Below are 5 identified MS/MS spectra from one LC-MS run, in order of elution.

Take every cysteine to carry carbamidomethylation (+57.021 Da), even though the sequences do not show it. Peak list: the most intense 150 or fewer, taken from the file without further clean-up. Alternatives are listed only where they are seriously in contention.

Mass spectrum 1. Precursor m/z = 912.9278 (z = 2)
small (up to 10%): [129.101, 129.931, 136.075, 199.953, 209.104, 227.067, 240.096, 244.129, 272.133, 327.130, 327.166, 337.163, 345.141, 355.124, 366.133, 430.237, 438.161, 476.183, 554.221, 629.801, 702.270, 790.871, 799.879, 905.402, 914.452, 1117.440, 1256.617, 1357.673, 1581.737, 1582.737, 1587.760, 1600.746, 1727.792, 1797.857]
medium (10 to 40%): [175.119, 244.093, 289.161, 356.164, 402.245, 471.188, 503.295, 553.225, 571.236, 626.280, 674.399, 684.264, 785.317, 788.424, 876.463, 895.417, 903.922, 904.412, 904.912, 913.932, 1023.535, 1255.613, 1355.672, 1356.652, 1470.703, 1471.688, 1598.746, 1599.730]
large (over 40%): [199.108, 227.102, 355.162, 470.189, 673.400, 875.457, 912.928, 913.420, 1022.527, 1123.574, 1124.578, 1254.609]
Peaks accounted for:
mz,ion
1123.574,y(10)
673.400,y(6)
1022.527,y(9)
875.457,y(8)
227.102,b(2)
470.189,b(4)
1124.578,y(10) 13C
355.162,b(3)
1254.609,y(11)
912.928,parent^2+
199.108,a(2)
1355.672,y(12)
1470.703,y(13)
1255.613,y(11) 13C
503.295,y(4)
1023.535,y(9) 13C
876.463,y(8) 13C
788.424,y(7)
903.922,parent-18^2+
674.399,y(6) 13C
571.236,b(5)
553.225,b(5)-18
904.412,parent-17^2+
1598.746,y(14)
904.912,parent-17^2+ 13C
175.119,y(1)
402.245,y(3)
471.188,b(4) 13C
684.264,b(6)-18
244.093,int(QD)
785.317,b(7)-18
289.161,y(2)
356.164,b(3) 13C
702.270,b(6)
327.130,int(QDT-18)
1256.617,y(11) 13C2
790.871,y(14)-18^2+
799.879,y(14)^2+
1582.737,y(14)-17 13C
1727.792,y(15)
1581.737,y(14)-17
345.141,int(QDT)
327.166,a(3)
476.183,int(QDTM)
272.133,y(2)-17
ID: PEQDTMTFSDGLTLNR [firm]
Formula: C76H121N21O29S

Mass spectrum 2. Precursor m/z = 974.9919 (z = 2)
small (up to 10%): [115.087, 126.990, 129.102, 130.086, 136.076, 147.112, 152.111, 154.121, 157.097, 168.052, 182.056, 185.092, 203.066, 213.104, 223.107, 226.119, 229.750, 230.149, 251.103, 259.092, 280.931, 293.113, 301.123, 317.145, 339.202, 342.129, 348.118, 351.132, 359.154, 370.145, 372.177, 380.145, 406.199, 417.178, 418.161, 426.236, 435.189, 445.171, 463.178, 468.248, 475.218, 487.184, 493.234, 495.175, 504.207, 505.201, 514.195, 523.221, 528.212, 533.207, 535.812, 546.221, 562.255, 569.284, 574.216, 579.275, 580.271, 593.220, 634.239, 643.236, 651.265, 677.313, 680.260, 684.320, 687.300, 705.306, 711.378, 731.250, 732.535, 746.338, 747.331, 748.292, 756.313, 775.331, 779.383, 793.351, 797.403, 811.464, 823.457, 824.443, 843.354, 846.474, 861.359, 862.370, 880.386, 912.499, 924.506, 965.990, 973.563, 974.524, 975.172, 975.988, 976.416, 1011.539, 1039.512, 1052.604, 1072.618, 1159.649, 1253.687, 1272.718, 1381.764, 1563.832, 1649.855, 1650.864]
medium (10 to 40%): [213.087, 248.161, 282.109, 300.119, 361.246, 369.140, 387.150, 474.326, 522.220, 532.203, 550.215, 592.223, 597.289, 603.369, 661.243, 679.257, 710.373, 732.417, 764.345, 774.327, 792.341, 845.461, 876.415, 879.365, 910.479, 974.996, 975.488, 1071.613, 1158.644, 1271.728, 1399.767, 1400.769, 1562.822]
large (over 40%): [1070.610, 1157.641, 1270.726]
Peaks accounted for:
mz,ion
1070.610,y(9)
1157.641,y(10)
1270.726,y(11)
1158.644,y(10) 13C
1071.613,y(9) 13C
679.257,b(6)
300.119,b(3)
1399.767,y(12)
1271.728,y(11) 13C
387.150,b(4)
248.161,y(2)
532.203,b(5)-18
661.243,b(6)-18
792.341,b(7)
522.220,a(5)
1400.769,y(12) 13C
774.327,b(7)-18
369.140,b(4)-18
282.109,b(3)-18
550.215,b(5)
879.365,b(8)
213.087,int(PD)
974.996,parent^2+
710.373,int(PQLEEL)
1562.822,y(13)
361.246,y(3)
597.289,int(PQLEE)
732.417,y(6)
603.369,y(5)
592.223,int(PDSYE)
764.345,a(7)
474.326,y(4)
680.260,b(6) 13C
468.248,int(PQLE)
185.092,b(2)
157.097,a(2)
1563.832,y(13) 13C
861.359,b(8)-18
380.145,int(SYE)
1072.618,y(9) 13C2
226.119,int(PQ)
1159.649,y(10) 13C2
793.351,b(7) 13C
705.306,int(PDSYEL)
136.076,imm. Y
651.265,a(6)
965.990,parent-18^2+
147.112,y(1)
359.154,a(4)
1052.604,y(9)-18
1381.764,y(12)-18
775.331,b(7)-18 13C
523.221,a(5) 13C
223.107,int(SY-28)
1650.864,y(14) 13C
711.378,int(PQLEEL) 13C
293.113,int(YE)
129.102,y(1)-18
230.149,y(2)-18
1649.855,y(14)
372.177,int(LEE)
426.236,int(LSPQ)
203.066,int(DS)
301.123,b(3) 13C
130.086,y(1)-17
495.175,int(DSYE)
370.145,b(4)-18 13C
406.199,int(YEL)
1253.687,y(11)-17
251.103,int(SY)
339.202,int(PQL)
535.812,y(9)^2+
533.207,b(5)-18 13C
259.092,int(EE)
ID: SPDSYELSPQLEELITK [firm]
Formula: C86H137N19O32 | Source protein: Retinoic acid receptor gamma (RARG, P13631)

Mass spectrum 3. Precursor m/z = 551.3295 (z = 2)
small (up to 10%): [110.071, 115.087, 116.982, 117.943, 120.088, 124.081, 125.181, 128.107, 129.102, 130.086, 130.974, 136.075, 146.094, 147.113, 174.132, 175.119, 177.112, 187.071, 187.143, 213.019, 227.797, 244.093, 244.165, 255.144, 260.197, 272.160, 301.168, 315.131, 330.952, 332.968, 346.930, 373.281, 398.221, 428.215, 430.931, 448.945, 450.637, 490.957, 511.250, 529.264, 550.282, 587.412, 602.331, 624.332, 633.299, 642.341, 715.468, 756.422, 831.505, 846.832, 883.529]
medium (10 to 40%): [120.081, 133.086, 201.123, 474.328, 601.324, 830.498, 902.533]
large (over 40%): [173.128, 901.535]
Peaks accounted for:
mz,ion
173.128,a(2)
901.535,y(8)
201.123,b(2)
902.533,y(8) 13C
474.328,y(4)
830.498,y(7)
715.468,y(6)
587.412,y(5)
260.197,y(2)
373.281,y(3)
147.113,y(1)
129.102,y(1)-18
831.505,y(7) 13C
315.131,int(ADQ)
130.086,y(1)-17
272.160,b(3)
428.215,int(IADQ)
883.529,y(8)-18
244.093,int(DQ)
174.132,a(2) 13C
187.071,int(AD)
244.165,a(3)
ID: SIADQITLLK [firm]
Formula: C49H88N12O16 | Source protein: Retinoic acid receptor gamma (RARG, P13631)

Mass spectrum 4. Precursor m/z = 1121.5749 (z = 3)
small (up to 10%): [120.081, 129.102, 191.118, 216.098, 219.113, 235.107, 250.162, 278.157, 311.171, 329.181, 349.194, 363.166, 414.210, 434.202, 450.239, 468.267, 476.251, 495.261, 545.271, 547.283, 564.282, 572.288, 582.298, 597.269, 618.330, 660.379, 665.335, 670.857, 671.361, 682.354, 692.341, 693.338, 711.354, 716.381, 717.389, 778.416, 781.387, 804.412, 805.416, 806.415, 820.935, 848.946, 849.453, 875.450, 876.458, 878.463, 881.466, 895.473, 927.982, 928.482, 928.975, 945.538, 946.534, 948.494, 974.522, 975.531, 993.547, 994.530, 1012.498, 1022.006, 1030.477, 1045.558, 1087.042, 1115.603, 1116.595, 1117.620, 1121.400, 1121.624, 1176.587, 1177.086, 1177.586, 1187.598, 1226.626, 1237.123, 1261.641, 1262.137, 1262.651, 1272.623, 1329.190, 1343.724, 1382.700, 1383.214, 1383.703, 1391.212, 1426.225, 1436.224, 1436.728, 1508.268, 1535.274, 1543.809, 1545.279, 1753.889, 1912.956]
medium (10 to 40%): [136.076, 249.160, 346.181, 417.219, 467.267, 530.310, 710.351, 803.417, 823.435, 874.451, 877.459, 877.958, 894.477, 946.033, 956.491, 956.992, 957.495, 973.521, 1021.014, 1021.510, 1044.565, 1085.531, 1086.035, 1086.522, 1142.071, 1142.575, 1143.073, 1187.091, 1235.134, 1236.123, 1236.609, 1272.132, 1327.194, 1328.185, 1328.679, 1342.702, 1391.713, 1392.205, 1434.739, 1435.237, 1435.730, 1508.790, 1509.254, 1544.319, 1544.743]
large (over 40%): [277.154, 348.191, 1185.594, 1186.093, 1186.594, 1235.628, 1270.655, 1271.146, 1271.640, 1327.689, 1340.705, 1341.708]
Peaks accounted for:
mz,ion
1186.093,y(26)^2+ 13C
1185.594,y(26)^2+
1271.146,y(28)^2+ 13C
1186.594,y(26)^2+ 13C2
1235.628,y(27)^2+ 13C
1340.705,y(14)
1270.655,y(28)^2+
1271.640,y(28)^2+ 13C2
277.154,b(2)
1327.689,y(29)^2+ 13C
348.191,b(3)
1341.708,y(14) 13C
1235.134,y(27)^2+
1236.123,y(27)^2+ 13C2
249.160,a(2)
1435.237,y(31)^2+ 13C
1435.730,y(31)^2+ 13C2
1327.194,y(29)^2+
1086.035,y(24)^2+ 13C
1187.091,y(26)^2+ 13C3
1328.185,y(29)^2+ 13C2
1085.531,y(24)^2+
956.491,y(22)^2+
1142.575,y(25)^2+ 13C
1272.132,y(28)^2+ 13C3
136.076,imm. Y
874.451,y(9)
1142.071,y(25)^2+
956.992,y(22)^2+ 13C
417.219,y(5)
1434.739,y(31)^2+
1021.014,y(23)^2+
1143.073,y(25)^2+ 13C2
877.459,y(20)^2+
1021.510,y(23)^2+ 13C
1391.713,y(30)^2+ 13C
710.351,b(6)
1044.565,y(11)
973.521,y(10)
957.495,y(22)^2+ 13C2
1544.319,y(33)^2+ 13C
823.435,b(7)
346.181,y(4)
1508.790,b(14)
1342.702,y(14) 13C2
1328.679,y(29)^2+ 13C3
530.310,y(6)
894.477,b(8)
803.417,y(8)
1509.254,b(31)^2+
877.958,y(20)^2+ 13C
467.267,a(4)
1236.609,b(26)-17^2+
1392.205,y(30)^2+ 13C2
1115.603,y(12)
1391.212,y(30)^2+
1022.006,y(23)^2+ 13C2
1177.086,y(26)-18^2+ 13C
928.482,y(21)^2+ 13C
875.450,y(9) 13C
1543.809,y(33)^2+
1436.224,y(31)^2+ 13C3
993.547,b(9)
235.107,int(YA)
805.416,b(7)-18
1508.268,y(32)^2+
878.463,y(20)^2+ 13C2
716.381,y(7)
120.081,imm. F
927.982,y(21)^2+
1012.498,y(23)-17^2+
278.157,b(2) 13C
1382.700,y(30)-17^2+
349.194,b(3) 13C
717.389,y(7) 13C
1176.587,y(26)-18^2+
876.458,y(9) 13C2
711.354,b(6) 13C
895.473,b(8) 13C
216.098,int(SQ)
495.261,b(4)
806.415,b(7)-18 13C
974.522,y(10) 13C
1177.586,y(26)-18^2+ 13C2
1262.137,y(28)-18^2+ 13C
1261.641,y(28)-18^2+
191.118,int(AF-28)
329.181,int(SQL)
311.171,int(SQL-18)
363.166,int(FSQ)
250.162,a(2) 13C
1753.889,y(20)
434.202,int(AFSQ)
671.361,y(14)^2+ 13C
682.354,a(6)
692.341,b(6)-18
219.113,int(AF)
670.857,y(14)^2+
1535.274,y(33)-17^2+
468.267,a(4) 13C
975.531,y(10) 13C2
848.946,y(19)^2+
693.338,b(6)-18 13C
582.298,b(5)
564.282,b(5)-18
476.251,int(FSQL)
1226.626,y(13)-17
ID: LYAFSQLAVSLEEGTGGGGGKPQAAVASWLAGGGR [firm]
Formula: C149H232N42O47 | Source protein: Glucoside xylosyltransferase 1 (GXYLT1, Q4G148)

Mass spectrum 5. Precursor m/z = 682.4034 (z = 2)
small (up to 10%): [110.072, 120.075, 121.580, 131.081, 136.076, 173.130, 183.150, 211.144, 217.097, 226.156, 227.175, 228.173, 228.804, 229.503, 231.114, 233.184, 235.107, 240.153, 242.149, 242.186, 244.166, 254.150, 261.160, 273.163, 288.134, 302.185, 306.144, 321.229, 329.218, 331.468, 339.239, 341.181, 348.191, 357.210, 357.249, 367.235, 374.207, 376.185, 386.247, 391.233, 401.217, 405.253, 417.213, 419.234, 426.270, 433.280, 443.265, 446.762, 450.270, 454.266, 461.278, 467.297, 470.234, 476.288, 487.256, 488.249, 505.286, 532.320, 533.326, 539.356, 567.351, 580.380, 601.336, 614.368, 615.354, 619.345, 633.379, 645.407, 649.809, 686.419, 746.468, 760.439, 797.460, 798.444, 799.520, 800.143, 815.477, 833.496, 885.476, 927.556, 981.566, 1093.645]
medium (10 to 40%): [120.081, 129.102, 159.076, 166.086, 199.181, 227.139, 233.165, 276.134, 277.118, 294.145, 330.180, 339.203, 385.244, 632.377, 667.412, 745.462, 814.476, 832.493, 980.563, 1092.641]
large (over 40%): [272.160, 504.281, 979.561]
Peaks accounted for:
mz,ion
272.160,b(3)
979.561,y(8)
504.281,y(4)
832.493,y(7)
632.377,y(5)
339.203,int(PLQ)
330.180,int(IFS-18)
1092.641,y(9)
276.134,y(2)-18
980.563,y(8) 13C
385.244,b(4)
120.081,imm. F
159.076,b(2)
199.181,int(II-28)
814.476,y(7)-18
294.145,y(2)
277.118,y(2)-17
745.462,y(6)
233.165,int(IF-28)
166.086,y(1)
505.286,y(4) 13C
1093.645,y(9) 13C
348.191,int(IFS)
357.249,a(4)
131.081,a(2)
467.297,int(KPLQ)
601.336,b(6)-18
211.144,int(PL)
815.477,y(7)-18 13C
273.163,b(3) 13C
242.186,int(IK)
833.496,y(7) 13C
487.256,y(4)-17
261.160,int(IF)
227.175,int(II)
476.288,int(FSIK)
183.150,int(PL-28)
633.379,y(5) 13C
339.239,int(IKP)
254.150,b(3)-18
367.235,b(4)-18
615.354,y(5)-17
981.566,y(8) 13C2
619.345,b(6)
217.097,int(FS-18)
329.218,int(SIK)
242.149,int(LQ)
235.107,int(FS)
746.468,y(6) 13C
386.247,b(4) 13C
426.270,int(SIKP)
461.278,int(IIFS)
244.166,a(3)
226.156,int(KP)
ID: SAIIFSIKPLQF [firm]
Formula: C67H106N14O16 | Source protein: Glucoside xylosyltransferase 1 (GXYLT1, Q4G148)

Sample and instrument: The sample was taken from Homo sapiens. The spectra were recorded with HCD fragmentation.